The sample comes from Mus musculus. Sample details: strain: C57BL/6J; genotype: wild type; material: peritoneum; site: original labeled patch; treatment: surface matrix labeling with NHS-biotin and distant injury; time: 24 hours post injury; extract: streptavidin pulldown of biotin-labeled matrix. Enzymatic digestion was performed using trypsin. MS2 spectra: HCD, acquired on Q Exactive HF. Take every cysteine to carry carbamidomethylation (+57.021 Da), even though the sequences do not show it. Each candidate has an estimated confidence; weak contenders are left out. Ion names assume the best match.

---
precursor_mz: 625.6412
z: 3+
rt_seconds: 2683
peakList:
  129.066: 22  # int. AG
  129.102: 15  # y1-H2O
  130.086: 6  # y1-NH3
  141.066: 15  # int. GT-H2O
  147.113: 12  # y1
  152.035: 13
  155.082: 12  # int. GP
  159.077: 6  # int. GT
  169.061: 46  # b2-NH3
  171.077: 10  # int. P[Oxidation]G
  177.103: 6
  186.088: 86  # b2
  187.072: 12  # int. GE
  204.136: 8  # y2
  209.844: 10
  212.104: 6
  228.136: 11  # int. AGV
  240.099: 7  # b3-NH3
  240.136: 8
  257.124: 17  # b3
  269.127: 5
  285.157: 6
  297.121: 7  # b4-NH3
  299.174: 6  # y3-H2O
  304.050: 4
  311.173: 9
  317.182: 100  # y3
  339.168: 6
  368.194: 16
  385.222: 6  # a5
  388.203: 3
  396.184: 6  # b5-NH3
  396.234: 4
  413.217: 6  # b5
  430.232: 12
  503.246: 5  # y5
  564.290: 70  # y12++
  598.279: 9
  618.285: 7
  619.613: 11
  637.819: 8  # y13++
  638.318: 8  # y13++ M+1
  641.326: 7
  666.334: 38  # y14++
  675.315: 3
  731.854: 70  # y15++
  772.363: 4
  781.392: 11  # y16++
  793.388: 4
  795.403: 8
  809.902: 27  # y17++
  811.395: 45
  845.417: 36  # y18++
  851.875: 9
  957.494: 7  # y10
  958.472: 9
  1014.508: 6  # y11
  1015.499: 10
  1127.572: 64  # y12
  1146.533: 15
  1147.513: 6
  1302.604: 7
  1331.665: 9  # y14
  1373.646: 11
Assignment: GQAGVMGFP[Oxidation]GPKGTAGEP[Oxidation]GK
Confidence in the match: moderate